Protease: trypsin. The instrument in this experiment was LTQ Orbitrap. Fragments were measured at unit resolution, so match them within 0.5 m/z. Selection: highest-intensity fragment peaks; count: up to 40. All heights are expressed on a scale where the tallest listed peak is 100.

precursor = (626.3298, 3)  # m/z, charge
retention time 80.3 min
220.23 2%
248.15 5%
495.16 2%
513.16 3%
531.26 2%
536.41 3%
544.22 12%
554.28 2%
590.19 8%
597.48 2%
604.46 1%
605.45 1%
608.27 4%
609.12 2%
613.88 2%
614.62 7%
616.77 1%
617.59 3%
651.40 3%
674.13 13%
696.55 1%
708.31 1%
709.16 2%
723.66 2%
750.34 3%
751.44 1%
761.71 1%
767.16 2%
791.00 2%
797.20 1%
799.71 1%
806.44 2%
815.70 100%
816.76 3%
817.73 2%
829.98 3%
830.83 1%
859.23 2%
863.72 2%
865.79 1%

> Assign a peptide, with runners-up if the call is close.
C(cam)SPSVPKEELVDLYLK (near certain, 99%)

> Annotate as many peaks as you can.
m/z 248.15: b2
m/z 513.16: b5-H2O
m/z 536.41: y4
m/z 544.22: y14^3+
m/z 651.40: y5
m/z 674.13: y11^2+
m/z 750.34: y6
m/z 751.44: y6 isotope
m/z 767.16: y13^2+
m/z 806.44: y14-H2O^2+
m/z 815.70: y14^2+
m/z 859.23: y15^2+